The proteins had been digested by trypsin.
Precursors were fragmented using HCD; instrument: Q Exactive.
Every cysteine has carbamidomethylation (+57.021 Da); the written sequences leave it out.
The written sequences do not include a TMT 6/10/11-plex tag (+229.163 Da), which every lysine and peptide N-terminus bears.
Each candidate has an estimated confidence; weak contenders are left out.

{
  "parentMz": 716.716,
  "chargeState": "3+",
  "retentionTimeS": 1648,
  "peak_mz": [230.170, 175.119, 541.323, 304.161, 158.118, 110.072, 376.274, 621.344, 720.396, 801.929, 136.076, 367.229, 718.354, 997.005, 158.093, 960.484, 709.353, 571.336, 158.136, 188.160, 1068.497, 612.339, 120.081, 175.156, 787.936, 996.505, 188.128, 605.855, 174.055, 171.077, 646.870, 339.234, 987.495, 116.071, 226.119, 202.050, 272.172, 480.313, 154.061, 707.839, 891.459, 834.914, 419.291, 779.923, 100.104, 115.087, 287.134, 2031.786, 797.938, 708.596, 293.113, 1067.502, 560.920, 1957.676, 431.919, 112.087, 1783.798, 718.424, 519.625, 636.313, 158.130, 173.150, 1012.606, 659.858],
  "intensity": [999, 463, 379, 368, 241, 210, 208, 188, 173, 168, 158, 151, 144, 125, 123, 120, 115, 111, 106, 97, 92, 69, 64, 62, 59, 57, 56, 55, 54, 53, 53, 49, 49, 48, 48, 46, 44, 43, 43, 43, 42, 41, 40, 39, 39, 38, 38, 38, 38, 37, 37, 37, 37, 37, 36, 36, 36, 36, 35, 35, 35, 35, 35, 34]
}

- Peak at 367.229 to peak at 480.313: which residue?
  The separation is 113.084, consistent with leucine or isoleucine (L/I) at residue mass 113.084.

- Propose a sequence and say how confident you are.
  1. HLKEDQTEYLEER - very high

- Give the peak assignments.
  Imm-H at 110.072, Imm-R-NH3 at 112.087, Imm-Y at 136.076, y1-NH3+ at 158.093, y1+ at 175.119, whole tag at 230.170, y2-NH3+ at 287.134, internal EY at 293.113, y2+ at 304.161, a1+ at 339.234, b1+ at 367.229, b3++ at 419.291, b2+ at 480.313, b5++ at 541.323, b7-H2O++ at 646.870, y5+ at 709.353, b8++ at 720.396, b9++ at 801.929, y11++ at 834.914, y12++ at 891.459, y8+ at 1067.502

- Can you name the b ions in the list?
  b1, b2, b3, b5, b8 and b9.